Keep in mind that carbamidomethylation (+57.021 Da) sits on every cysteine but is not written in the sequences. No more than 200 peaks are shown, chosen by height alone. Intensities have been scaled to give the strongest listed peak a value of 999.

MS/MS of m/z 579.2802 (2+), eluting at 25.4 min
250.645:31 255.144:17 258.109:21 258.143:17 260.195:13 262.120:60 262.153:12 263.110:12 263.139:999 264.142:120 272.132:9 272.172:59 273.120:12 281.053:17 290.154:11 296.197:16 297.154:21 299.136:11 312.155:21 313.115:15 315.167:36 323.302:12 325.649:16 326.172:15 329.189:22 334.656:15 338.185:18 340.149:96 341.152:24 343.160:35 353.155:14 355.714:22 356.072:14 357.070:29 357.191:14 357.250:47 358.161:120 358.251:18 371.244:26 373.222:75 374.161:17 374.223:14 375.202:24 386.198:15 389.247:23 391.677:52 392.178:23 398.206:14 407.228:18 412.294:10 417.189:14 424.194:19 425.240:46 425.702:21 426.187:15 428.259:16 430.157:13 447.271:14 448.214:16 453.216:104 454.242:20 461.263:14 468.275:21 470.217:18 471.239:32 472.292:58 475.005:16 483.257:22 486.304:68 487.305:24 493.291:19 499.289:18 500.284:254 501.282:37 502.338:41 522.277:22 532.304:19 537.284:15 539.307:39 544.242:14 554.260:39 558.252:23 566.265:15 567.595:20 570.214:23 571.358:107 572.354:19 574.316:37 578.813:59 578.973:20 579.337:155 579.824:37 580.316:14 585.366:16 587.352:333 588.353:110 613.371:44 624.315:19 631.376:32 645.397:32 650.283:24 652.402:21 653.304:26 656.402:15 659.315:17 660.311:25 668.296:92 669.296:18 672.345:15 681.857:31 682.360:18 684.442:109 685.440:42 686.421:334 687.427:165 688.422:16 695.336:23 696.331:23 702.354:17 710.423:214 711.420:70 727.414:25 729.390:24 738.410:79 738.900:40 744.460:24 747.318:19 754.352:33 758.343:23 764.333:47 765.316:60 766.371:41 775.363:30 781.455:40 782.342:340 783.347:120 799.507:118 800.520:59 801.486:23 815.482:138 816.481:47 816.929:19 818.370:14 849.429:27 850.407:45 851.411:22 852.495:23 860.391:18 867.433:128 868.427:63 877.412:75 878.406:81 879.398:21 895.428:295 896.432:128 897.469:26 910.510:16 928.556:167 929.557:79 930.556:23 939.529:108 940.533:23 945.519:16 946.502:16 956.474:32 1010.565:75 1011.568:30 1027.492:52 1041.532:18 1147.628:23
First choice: HSLDTNNIPF
Match probability: 99%
Mods: none; Molecular formula: C51H76N14O17; Mass error: -4.7 ppm; Cleavages seen: 6 of 9; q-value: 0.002; Order not shown by the fragments: H1-L3, P9-F10
Ion assignments:
263.14	y2
264.14	y2 13C
325.65	b6-H2O^2
334.66	b6^2
338.19	b3
391.68	b7^2
392.18	b7^2 13C
448.21	b8^2
453.22	b4
554.26	b5
650.28	b6-H2O
668.30	b6
669.30	b6 13C
754.35	a7
764.33	b7-H2O
765.32	b7-NH3
782.34	b7
783.35	b7 13C
867.43	a8
877.41	b8-H2O
878.41	b8-NH3
895.43	b8
896.43	b8 13C

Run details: Organism of origin: Myxococcus xanthus DK 1622. The study asks how the phosphorylated single-domain response regulator EpsW activates exopolysaccharide biosynthesis in Myxococcus xanthus. It compares whole-cell proteomes of an epsW deletion mutant and wild type, and uses MiniTurbo proximity labelling (mTurbo-EpsW versus an sfGFP-mTurbo control) in wild type, difE and difD difG mutant backgrounds to find EpsW interaction partners. Cells grown exponentially in 1% CTT broth; whole-cell SLS lysis, trypsin digest and DIA, or biotin labelling, streptavidin pull-down and on-bead digest with DDA; nanoLC C18, Orbitrap Exploris 480, HCD. Recorded for this sample: strain: DK1622 background; material: cells. The proteins underwent trypsin digestion. These are HCD spectra acquired on Orbitrap Exploris 480.